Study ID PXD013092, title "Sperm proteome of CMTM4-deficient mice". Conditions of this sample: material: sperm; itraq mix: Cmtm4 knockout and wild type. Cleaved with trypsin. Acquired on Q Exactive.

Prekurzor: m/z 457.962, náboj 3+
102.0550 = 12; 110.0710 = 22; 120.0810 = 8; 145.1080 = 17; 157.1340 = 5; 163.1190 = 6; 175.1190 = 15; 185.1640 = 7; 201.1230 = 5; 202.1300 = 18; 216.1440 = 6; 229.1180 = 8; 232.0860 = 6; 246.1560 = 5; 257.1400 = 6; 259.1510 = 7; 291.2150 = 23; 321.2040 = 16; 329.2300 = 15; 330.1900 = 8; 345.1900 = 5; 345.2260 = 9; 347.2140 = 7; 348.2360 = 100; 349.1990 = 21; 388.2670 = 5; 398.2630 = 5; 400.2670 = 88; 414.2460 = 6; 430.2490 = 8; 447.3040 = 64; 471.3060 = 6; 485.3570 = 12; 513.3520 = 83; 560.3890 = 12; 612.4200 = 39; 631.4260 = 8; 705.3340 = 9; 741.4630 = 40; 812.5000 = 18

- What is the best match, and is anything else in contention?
  #1 [iTRAQ4plex]-ALAIVEALVGK[iTRAQ4plex] | near certain

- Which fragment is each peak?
  348.2360 [y2], 400.2670 [b3], 513.3520 [b4], 447.3040 [y3], 741.4630 [b6], 612.4200 [b5], 291.2150 [y1], 812.5000 [b7], 145.1080 [intact tag], 329.2300 [b2], 102.0550 [imm E], 560.3890 [y4], 485.3570 [a4], 229.1180 [internal VE], 631.4260 [y5], 216.1440 [b1], 201.1230 [internal VE-CO]